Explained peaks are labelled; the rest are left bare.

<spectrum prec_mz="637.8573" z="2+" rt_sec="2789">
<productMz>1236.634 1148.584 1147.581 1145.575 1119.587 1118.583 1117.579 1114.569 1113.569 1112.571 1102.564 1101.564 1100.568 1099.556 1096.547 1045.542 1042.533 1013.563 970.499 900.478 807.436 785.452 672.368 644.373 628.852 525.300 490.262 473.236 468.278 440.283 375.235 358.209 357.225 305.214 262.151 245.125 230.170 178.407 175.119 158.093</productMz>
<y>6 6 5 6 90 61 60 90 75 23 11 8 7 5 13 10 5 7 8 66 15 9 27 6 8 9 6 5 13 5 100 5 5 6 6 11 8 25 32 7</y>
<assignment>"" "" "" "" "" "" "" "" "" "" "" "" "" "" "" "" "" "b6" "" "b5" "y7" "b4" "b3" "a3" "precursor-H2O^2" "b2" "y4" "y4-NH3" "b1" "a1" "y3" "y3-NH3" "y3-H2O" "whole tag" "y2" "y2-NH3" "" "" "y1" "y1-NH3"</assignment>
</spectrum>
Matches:
1) [TMTpro]-YGFIDLSR [high, 99%]
Molecular formula: C53[13C]7H92N12[15N]2O16; Calculated monoisotopic mass: 1273.6991 Da; Explained intensity: 40%; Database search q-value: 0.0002; Precursor neutral mass: 1273.700 Da; Order taken from the database: none

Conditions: Sample origin: Homo sapiens. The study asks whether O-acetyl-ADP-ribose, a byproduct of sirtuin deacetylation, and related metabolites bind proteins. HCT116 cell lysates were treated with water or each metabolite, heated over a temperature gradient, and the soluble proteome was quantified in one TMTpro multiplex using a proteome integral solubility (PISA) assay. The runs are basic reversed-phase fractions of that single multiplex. Sample details: strain: HCT116; material: cell lysate; extract: soluble fraction after 48-58 °C heat gradient; multiplexed treatments: water control, O-acetyl-ADP-ribose, ADP-ribose, nicotinamide, NAD, AMP (1 mM each). Protease: trypsin. Fragmentation by HCD; spectra measured on Orbitrap Fusion Lumos.